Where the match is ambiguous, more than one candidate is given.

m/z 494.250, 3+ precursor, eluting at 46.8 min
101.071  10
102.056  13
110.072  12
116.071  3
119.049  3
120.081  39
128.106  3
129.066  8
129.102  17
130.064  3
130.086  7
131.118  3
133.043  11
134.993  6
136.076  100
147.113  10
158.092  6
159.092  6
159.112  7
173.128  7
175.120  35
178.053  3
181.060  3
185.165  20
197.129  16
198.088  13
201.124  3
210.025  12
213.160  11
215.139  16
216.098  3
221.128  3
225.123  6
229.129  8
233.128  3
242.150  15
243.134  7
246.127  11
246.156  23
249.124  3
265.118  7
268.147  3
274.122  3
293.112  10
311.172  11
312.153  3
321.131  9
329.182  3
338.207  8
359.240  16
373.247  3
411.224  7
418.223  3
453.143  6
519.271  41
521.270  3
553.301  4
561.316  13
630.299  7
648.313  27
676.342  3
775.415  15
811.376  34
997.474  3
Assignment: EILQSVYEC[Carbamidomethyl]IAR
ID confidence: fairly high
Modifications: carbamidomethylation on C9; Chemical formula: C64H105N17O21S; Matched intensity: 63%; Bond coverage: 8 of 11; From protein: Glycerol kinase 2 (GK2, Q14410); Residues: 59-70; Species: Homo sapiens; Measured neutral mass: 1479.728 Da
Annotated peaks:
175.120: y1 +R
246.156: y2 +A
359.240: y3 +I
519.271: y4 +C[Carbamidomethyl]
648.313: y5 +E
811.376: y6 +Y
997.474: y8 +SV
243.134: b2 +EI
158.092: y1-NH3
229.129: y2-NH3
630.299: y5-H2O
225.123: b2-H2O
338.207: b3-H2O
553.301: b5-H2O
102.056: a1
215.139: a2
198.088: int(QS-H2O)
216.098: int(QS)
242.150: int(LQ)
246.127: int(C[Carbamidomethyl]I-CO)
265.118: int(YE-CO)
274.122: int(C[Carbamidomethyl]I)
293.112: int(YE)
311.172: int(LQS-H2O)
329.182: int(LQS)
453.143: int(YEC[Carbamidomethyl])
101.071: imm(Q)
133.043: imm(C(cam))
136.076: imm(Y)

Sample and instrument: The sample material stems from Homo sapiens. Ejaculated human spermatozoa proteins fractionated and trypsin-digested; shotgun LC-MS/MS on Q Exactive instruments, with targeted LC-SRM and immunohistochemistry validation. Experimental condition: material: ejaculated spermatozoa. Peptides were produced with trypsin as the protease. Method used for fragmentation: HCD.